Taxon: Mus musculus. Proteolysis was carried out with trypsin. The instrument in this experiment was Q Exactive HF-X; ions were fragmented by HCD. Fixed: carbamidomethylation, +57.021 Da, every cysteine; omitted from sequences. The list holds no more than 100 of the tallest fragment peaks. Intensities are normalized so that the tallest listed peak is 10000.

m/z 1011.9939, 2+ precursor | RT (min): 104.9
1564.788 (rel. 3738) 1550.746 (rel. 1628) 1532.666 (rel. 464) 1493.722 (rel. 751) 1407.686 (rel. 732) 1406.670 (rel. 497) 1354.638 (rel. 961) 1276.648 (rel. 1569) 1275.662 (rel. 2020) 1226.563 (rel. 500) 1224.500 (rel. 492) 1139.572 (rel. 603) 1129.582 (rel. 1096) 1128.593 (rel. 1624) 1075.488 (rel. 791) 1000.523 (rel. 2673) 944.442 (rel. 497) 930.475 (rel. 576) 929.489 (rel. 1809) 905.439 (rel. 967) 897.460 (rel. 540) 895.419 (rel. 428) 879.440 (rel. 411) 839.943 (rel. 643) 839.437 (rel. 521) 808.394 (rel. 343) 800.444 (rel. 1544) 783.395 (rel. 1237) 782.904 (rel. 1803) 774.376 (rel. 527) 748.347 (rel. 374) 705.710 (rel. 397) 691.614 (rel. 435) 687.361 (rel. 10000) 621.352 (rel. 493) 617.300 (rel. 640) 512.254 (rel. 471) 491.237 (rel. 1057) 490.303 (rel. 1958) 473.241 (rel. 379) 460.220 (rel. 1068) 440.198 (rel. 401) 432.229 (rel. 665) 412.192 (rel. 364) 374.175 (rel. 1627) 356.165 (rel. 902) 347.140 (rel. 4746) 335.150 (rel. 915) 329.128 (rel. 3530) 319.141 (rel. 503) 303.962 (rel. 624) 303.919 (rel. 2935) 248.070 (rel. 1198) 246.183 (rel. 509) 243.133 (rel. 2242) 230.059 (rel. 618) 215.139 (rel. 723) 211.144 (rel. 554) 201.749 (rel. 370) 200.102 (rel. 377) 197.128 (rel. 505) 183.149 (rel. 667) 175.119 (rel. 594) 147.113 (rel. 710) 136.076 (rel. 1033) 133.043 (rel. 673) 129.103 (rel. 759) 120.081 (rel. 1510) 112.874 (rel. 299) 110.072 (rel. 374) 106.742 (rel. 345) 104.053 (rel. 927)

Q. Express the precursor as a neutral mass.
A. Take the m/z, subtract 1.00728, multiply what remains by 2, and you get 2021.973 Da.

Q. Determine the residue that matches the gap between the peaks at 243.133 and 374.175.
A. A gap of 131.042 fits methionine (M), residue mass 131.040.

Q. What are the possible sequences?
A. EIMVGSMFQAEIPVGVCR
How sure: secure
Other possibilities: none

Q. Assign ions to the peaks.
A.
* 104.053 = M immonium
* 120.081 = F immonium
* 133.043 = C(cam) immonium
* 175.119 = y1
* 183.149 = internal IP-CO
* 197.128 = internal PV
* 200.102 = internal QA
* 211.144 = internal IP
* 215.139 = a2
* 243.133 = b2
* 335.150 = y2
* 356.165 = b3-H2O
* 374.175 = b3
* 473.241 = b4
* 491.237 = y4
* 512.254 = b5-H2O
* 617.300 = b6
* 687.361 = y6
* 748.347 = b7
* 800.444 = y7
* 895.419 = b8
* 929.489 = y8
* 1000.523 = y9
* 1128.593 = y10
* 1275.662 = y11
* 1406.670 = y12
* 1493.722 = y13
* 1550.746 = y14
Likely interfering peptide: CSVLPLSQNQEFMPFVK, 2+, precursor 1012.51. Ions: y1 147.113, y2 246.183, b2 248.070, b3 347.140, b4 460.220, y4 490.303, y7 897.460, y13 1564.788